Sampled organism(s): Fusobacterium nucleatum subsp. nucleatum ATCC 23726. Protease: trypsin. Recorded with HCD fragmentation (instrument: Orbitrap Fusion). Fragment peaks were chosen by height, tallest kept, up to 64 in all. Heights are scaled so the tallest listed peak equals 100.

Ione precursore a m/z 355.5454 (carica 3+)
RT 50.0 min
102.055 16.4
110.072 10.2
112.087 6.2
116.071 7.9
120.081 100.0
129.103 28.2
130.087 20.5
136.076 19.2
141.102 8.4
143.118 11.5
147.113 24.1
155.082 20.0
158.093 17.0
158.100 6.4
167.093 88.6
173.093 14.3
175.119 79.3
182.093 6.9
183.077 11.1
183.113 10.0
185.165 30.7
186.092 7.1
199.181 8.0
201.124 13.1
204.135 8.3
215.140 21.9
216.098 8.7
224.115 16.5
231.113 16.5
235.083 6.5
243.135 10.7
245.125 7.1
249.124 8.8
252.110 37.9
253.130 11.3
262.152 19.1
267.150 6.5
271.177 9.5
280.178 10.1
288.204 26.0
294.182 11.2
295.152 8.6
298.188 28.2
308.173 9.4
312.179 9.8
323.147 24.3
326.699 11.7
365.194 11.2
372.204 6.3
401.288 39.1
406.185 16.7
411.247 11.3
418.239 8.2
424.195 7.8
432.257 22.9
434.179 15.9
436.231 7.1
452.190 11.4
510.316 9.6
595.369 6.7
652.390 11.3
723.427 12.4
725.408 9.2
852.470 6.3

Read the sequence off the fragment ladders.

In neutral form, the 3+ precursor at m/z 355.5454 has a mass of 1063.614 Da.

Beginning at water plus a proton (19.018), read the y ions from the C-terminus:
y1 175.119: +156.101 = R
y2 288.204: +113.085 = L/I
y3 401.288: +113.084 = L/I
y4 595.369: +194.081 = H(+57.02)
y5 652.390: +57.021 = G
y6 723.427: +71.037 = A
y7 852.470: +129.043 = E
Mass difference, last y ion to MH+: 212.15 = a gap consistent with L/I + V

The steps fix {212.15}EAGH(+57.02)LLR, where a mass stands for residues that they leave open. I and L are not distinguished.

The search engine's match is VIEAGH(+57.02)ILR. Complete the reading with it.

- VI: calculated 212.152, observed 212.15
Whole peptide: calculated 1063.614 Da, measured 1063.614.

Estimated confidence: 90%
Interpreted peaks: 175.119: y1 | 401.288: y3 | 185.165: a2 | 298.188: y4++ | 288.204: y2 | 323.147: int(AGH(+57.02)) | 158.093: y1-NH3 | 102.055: imm E | 723.427: y6 | 326.699: y5++ | 452.190: int(EAGH(+57.02)) | 652.390: y5 | 365.194: int(GH(+57.02)I) | 110.072: imm H | 271.177: y2-NH3 | 436.231: int(AGH(+57.02)I) | 595.369: y4 | 852.470: y7 | 112.087: imm R-NH3